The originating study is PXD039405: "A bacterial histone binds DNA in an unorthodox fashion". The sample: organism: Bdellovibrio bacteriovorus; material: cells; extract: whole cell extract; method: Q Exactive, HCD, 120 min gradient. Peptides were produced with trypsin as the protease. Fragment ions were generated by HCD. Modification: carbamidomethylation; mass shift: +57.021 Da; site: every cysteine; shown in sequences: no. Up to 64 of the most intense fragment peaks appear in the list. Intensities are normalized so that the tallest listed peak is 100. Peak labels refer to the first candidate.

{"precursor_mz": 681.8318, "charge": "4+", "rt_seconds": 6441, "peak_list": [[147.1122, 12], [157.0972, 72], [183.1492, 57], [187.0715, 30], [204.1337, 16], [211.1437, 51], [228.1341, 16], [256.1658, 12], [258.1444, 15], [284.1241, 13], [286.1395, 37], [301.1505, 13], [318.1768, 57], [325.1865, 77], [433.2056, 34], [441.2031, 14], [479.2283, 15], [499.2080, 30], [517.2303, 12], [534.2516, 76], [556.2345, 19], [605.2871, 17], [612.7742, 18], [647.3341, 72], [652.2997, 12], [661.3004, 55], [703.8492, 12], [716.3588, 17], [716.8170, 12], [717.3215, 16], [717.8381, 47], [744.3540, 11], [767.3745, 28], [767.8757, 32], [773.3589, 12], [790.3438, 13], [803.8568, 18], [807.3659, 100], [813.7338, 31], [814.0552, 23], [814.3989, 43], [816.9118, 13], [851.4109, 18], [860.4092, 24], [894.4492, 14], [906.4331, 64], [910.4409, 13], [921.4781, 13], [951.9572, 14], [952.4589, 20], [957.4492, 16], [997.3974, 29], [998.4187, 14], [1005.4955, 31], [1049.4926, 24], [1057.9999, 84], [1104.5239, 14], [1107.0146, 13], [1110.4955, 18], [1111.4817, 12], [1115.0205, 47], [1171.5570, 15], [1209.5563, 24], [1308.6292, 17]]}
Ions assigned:
147.1122 → y1
204.1337 → y2
318.1768 → y3
433.2056 → y4
534.2516 → y5
647.3341 → y6
807.3659 → y7
906.4331 → y8
1005.4955 → y9
894.4492 → y15++
951.9572 → y16++
1057.9999 → y18++
1115.0205 → y19++
1171.5570 → y20++
813.7338 → y21+++
157.0972 → b2
286.1395 → b3
803.8568 → b14++
860.4092 → b15++
301.1505 → y3-NH3
517.2303 → y5-NH3
790.3438 → y7-NH3
1049.4926 → y18-NH3++
851.4109 → b15-H2O++
258.1444 → a3
183.1492 → int. PL-CO
187.0715 → int. GE
211.1437 → int. PL
228.1341 → int. LN
284.1241 → int. GEP
325.1865 → int. PLN
952.4589 → y16++ M+1
Interpretation: VGEPLNPDDFHRNDIVVCLTDNGK (99%)
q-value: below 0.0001; Source protein: Uncharacterized protein (B9G79_06935, A0A1Z3ND89); Precursor neutral mass: 2723.298 Da